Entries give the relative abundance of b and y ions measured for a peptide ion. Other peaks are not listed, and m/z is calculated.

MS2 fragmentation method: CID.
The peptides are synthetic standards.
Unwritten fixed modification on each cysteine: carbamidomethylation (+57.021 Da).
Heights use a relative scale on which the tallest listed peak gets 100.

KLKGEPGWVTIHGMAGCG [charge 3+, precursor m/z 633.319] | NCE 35
    (236.070, 9) [y2]
    (242.186, 1) [b2]
    (293.091, 8) [y3]
    (355.713, 2) [b7^2]
    (364.129, 10) [y4]
    (370.281, 1) [b3]
    (401.670, 1) [y8^2]
    (427.303, 1) [b4]
    (448.753, 16) [b8^2]
    (452.194, 4) [y9^2]
    (495.169, 3) [y5]
    (498.287, 20) [b9^2]
    (501.728, 6) [y10^2]
    (548.811, 9) [b10^2]
    (552.190, 5) [y6]
    (556.345, 7) [b5]
    (594.768, 5) [y11^2]
    (605.353, 8) [b11^2]
    (671.805, 2) [y13^2]
    (673.883, 6) [b12^2]
    (689.249, 5) [y7]
    (702.393, 3) [b13^2]
    (710.420, 4) [b7]
    (736.326, 1) [y14^2]
    (764.837, 2) [y15^2]
    (767.914, 97) [b14^2]
    (802.333, 6) [y8]
    (803.432, 100) [b15^2]
    (828.885, 4) [y16^2]
    (831.943, 85) [b16^2]
    (885.427, 11) [y17^2]
    (896.499, 6) [b8]
    (903.381, 18) [y9]
    (911.958, 3) [b17^2]
    (995.567, 3) [b9]
    (1002.450, 9) [y10]

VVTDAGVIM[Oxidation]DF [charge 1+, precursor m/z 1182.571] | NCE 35
    (415.219, 3) [b4]
    (428.149, 17) [y3]
    (486.256, 3) [b5]
    (541.233, 46) [y4]
    (543.277, 27) [b6]
    (640.301, 12) [y5]
    (642.346, 92) [b7]
    (697.323, 38) [y6]
    (755.430, 93) [b8]
    (768.360, 45) [y7]
    (883.387, 31) [y8]
    (902.465, 62) [b9]
    (984.434, 100) [y9]
    (1017.492, 90) [b10]
    (1083.503, 2) [y10]

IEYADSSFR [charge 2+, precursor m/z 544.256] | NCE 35
    (243.134, 31) [b2]
    (322.187, 2) [y2]
    (406.197, 7) [b3]
    (409.219, 3) [y3]
    (423.193, 7) [y7^2]
    (477.234, 5) [b4]
    (496.251, 7) [y4]
    (592.261, 4) [b5]
    (611.278, 16) [y5]
    (679.293, 1) [b6]
    (682.315, 18) [y6]
    (845.379, 100) [y7]
    (974.421, 4) [y8]

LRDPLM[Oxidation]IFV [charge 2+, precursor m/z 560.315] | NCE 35
    (265.155, 15) [y2]
    (270.192, 2) [b2]
    (371.699, 2) [b6^2]
    (378.239, 5) [y3]
    (385.219, 2) [b3]
    (428.241, 17) [b7^2]
    (482.272, 8) [b4]
    (501.776, 100) [b8^2]
    (503.773, 2) [y8^2]
    (525.274, 4) [y4]
    (595.356, 3) [b5]
    (742.392, 12) [b6]
    (850.438, 3) [y7]
    (855.476, 29) [b7]
    (1002.544, 5) [b8]

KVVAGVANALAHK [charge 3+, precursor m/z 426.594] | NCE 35
    (147.113, 7) [y1]
    (199.642, 3) [b4^2]
    (228.171, 8) [b2]
    (234.650, 5) [y4^2]
    (270.169, 9) [y5^2]
    (277.687, 3) [b6^2]
    (284.172, 6) [y2]
    (313.205, 7) [b7^2]
    (327.239, 40) [b3]
    (355.209, 33) [y3]
    (362.709, 35) [y7^2]
    (370.227, 11) [b8^2]
    (398.276, 30) [b4]
    (405.745, 25) [b9^2]
    (412.243, 14) [y8^2]
    (440.754, 14) [y9^2]
    (455.298, 21) [b5]
    (462.287, 2) [b10^2]
    (468.293, 49) [y4]
    (476.272, 41) [y10^2]
    (497.806, 12) [b11^2]
    (525.806, 98) [y11^2]
    (539.330, 37) [y5]
    (554.366, 62) [b6]
    (566.335, 31) [b12^2]
    (575.341, 100) [y12^2]
    (625.403, 19) [b7]
    (653.373, 37) [y6]
    (724.410, 24) [y7]
    (739.446, 11) [b8]
    (810.483, 7) [b9]
    (823.478, 2) [y8]
    (880.500, 5) [y9]
    (951.537, 7) [y10]
    (994.604, 1) [b11]

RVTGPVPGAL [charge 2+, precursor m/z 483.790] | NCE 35
    (357.224, 99) [b3]
    (382.724, 1) [b8^2]
    (418.243, 24) [b9^2]
    (610.367, 100) [b6]
    (764.441, 1) [b8]
    (835.478, 4) [b9]

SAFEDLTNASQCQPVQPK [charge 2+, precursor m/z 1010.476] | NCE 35
    (372.224, 20) [y3]
    (435.187, 2) [b4]
    (471.293, 2) [y4]
    (550.214, 4) [b5]
    (568.345, 100) [y5]
    (663.298, 7) [b6]
    (679.330, 13) [y12^2]
    (696.404, 14) [y6]
    (764.346, 11) [b7]
    (856.435, 41) [y7]
    (857.907, 21) [y15^2]
    (878.389, 9) [b8]
    (931.441, 21) [y16^2]
    (949.426, 36) [b9]
    (966.960, 5) [y17^2]
    (984.493, 29) [y8]
    (1036.458, 7) [b10]
    (1071.525, 73) [y9]
    (1142.562, 26) [y10]
    (1164.517, 13) [b11]
    (1256.605, 35) [y11]
    (1324.547, 15) [b12]
    (1357.653, 29) [y12]
    (1452.606, 55) [b13]
    (1470.737, 7) [y13]
    (1549.659, 1) [b14]
    (1585.764, 5) [y14]
    (1648.727, 37) [b15]
    (1776.786, 74) [b16]

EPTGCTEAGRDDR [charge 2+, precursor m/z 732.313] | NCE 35
    (290.146, 54) [y2]
    (405.173, 2) [y3]
    (540.230, 1) [y9^2]
    (545.202, 1) [b5]
    (568.741, 2) [y10^2]
    (618.295, 2) [y5]
    (619.265, 17) [y11^2]
    (646.250, 1) [b6]
    (667.791, 100) [y12^2]
    (689.333, 6) [y6]
    (775.293, 2) [b7]
    (903.351, 2) [b9]
    (1059.452, 2) [b10]
    (1174.479, 47) [b11]
    (1289.506, 14) [b12]

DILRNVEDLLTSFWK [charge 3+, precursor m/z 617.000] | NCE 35
    (229.118, 5) [b2]
    (333.192, 6) [y2]
    (334.674, 2) [y5^2]
    (342.202, 7) [b3]
    (356.211, 3) [b6^2]
    (391.216, 4) [y6^2]
    (420.732, 8) [b7^2]
    (447.758, 3) [y7^2]
    (478.246, 18) [b8^2]
    (480.261, 15) [y3]
    (498.303, 2) [b4]
    (505.271, 4) [y8^2]
    (534.788, 80) [b9^2]
    (567.293, 39) [y4]
    (569.793, 1) [y9^2]
    (591.330, 59) [b10^2]
    (641.854, 33) [b11^2]
    (668.340, 100) [y5]
    (676.348, 22) [y11^2]
    (685.370, 4) [b12^2]
    (711.415, 7) [b6]
    (754.399, 3) [y12^2]
    (758.904, 3) [b13^2]
    (781.424, 43) [y6]
    (810.941, 23) [y13^2]
    (840.457, 9) [b7]
    (851.944, 37) [b14^2]
    (894.508, 3) [y7]
    (955.484, 29) [b8]
    (1009.535, 7) [y8]
    (1068.568, 28) [b9]
    (1138.578, 2) [y9]
    (1181.652, 1) [b10]

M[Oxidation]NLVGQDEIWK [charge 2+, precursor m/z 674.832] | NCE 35
    (262.086, 13) [b2]
    (333.192, 8) [y2]
    (375.170, 45) [b3]
    (446.276, 10) [y3]
    (474.238, 20) [b4]
    (531.260, 2) [b5]
    (544.293, 2) [y9^2]
    (575.319, 6) [y4]
    (659.318, 3) [b6]
    (690.346, 9) [y5]
    (774.345, 3) [b7]
    (818.404, 6) [y6]
    (875.426, 100) [y7]
    (903.388, 2) [b8]
    (974.494, 59) [y8]
    (1016.472, 4) [b9]
    (1087.578, 10) [y9]
    (1201.621, 1) [y10]
    (1202.551, 4) [b10]

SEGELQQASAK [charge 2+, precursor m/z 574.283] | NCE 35
    (217.082, 30) [b2]
    (218.150, 8) [y2]
    (274.103, 7) [b3]
    (305.182, 29) [y3]
    (373.214, 5) [y7^2]
    (376.219, 22) [y4]
    (403.146, 19) [b4]
    (466.246, 26) [y9^2]
    (504.278, 36) [y5]
    (516.230, 17) [b5]
    (530.767, 3) [y10^2]
    (632.336, 58) [y6]
    (644.289, 10) [b6]
    (745.420, 66) [y7]
    (772.347, 10) [b7]
    (843.384, 18) [b8]
    (874.463, 8) [y8]
    (930.416, 8) [b9]
    (931.484, 100) [y9]
    (1001.453, 9) [b10]

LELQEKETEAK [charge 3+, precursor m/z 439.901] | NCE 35
    (218.150, 8) [y2]
    (243.134, 13) [b2]
    (481.743, 3) [y8^2]
    (538.285, 100) [y9^2]
    (550.777, 4) [b9^2]
    (577.283, 2) [y5]
    (602.806, 34) [y10^2]

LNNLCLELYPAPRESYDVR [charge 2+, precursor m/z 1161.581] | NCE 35
    (455.261, 7) [b4]
    (595.302, 20) [y10^2]
    (615.292, 13) [b5]
    (639.310, 40) [y5]
    (676.833, 20) [y11^2]
    (728.376, 13) [b6]
    (733.375, 40) [y12^2]
    (768.352, 40) [y6]
    (842.430, 13) [b14^2]
    (854.439, 13) [y14^2]
    (857.419, 13) [b7]
    (885.946, 13) [b15^2]
    (924.453, 13) [y7]
    (934.454, 13) [y15^2]
    (967.477, 7) [b16^2]
    (970.503, 47) [b8]
    (990.996, 33) [y16^2]
    (1021.506, 47) [y8]
    (1024.991, 20) [b17^2]
    (1048.017, 40) [y17^2]
    (1074.525, 33) [b18^2]
    (1092.543, 13) [y9]
    (1105.039, 13) [y18^2]
    (1133.566, 100) [b9]
    (1189.596, 60) [y10]
    (1230.619, 13) [b10]
    (1301.656, 13) [b11]
    (1352.659, 40) [y11]
    (1465.743, 47) [y12]
    (1554.810, 40) [b13]
    (1594.786, 13) [y13]
    (1683.852, 87) [b14]
    (1770.884, 13) [b15]
    (1867.901, 7) [y15]
    (1933.948, 13) [b16]

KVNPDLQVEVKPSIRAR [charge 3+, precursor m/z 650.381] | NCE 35
    (342.214, 2) [b3]
    (350.217, 5) [y6^2]
    (463.798, 9) [y8^2]
    (528.320, 2) [y9^2]
    (554.293, 5) [b5]
    (561.811, 2) [b10^2]
    (577.854, 7) [y10^2]
    (602.373, 5) [y5]
    (625.859, 7) [b11^2]
    (641.883, 30) [y11^2]
    (674.385, 5) [b12^2]
    (698.425, 32) [y12^2]
    (699.426, 16) [y6]
    (755.939, 11) [y13^2]
    (795.436, 9) [b7]
    (804.465, 73) [y14^2]
    (827.521, 2) [y7]
    (852.494, 9) [b15^2]
    (861.487, 100) [y15^2]
    (888.012, 2) [b16^2]
    (911.021, 80) [y16^2]
    (1023.547, 5) [b9]
    (1122.615, 5) [b10]